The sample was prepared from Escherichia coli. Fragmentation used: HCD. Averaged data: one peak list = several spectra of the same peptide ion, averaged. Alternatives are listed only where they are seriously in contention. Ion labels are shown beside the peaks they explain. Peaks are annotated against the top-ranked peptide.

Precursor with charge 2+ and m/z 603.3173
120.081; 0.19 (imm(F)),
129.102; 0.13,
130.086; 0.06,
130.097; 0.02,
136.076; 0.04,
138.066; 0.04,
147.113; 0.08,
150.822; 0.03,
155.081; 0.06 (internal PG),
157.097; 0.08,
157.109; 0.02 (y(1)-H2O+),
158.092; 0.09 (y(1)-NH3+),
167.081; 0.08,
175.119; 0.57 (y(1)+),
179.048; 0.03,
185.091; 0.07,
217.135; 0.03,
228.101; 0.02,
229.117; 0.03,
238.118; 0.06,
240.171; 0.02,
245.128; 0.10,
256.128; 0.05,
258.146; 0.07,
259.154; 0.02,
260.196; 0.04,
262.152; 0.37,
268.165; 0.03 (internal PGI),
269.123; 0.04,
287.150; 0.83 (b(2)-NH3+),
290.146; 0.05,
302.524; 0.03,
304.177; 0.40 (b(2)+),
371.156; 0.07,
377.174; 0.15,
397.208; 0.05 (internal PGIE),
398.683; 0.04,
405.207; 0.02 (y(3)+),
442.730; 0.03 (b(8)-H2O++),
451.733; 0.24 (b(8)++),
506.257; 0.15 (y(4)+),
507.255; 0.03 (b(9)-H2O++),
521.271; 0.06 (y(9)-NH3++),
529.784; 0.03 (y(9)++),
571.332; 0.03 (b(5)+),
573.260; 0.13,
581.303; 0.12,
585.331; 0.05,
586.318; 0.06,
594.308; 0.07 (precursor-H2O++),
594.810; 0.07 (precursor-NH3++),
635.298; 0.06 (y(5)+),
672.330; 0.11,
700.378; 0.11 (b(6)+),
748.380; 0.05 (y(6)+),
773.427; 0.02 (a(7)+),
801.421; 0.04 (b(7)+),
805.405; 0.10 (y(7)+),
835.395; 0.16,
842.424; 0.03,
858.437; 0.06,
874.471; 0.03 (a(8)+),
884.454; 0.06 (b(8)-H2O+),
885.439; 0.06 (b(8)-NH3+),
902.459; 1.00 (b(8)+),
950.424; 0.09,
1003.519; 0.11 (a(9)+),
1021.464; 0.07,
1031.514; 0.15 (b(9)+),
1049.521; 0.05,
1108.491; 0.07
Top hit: FRPGIETTER, 99%
Formula: C52H84N16O17
Bond coverage: 9 of 9
Protein: Glycerol kinase (glpK, P0A6F3)
Position in protein: 471-480
Organism: Escherichia coli
Order taken from the database: none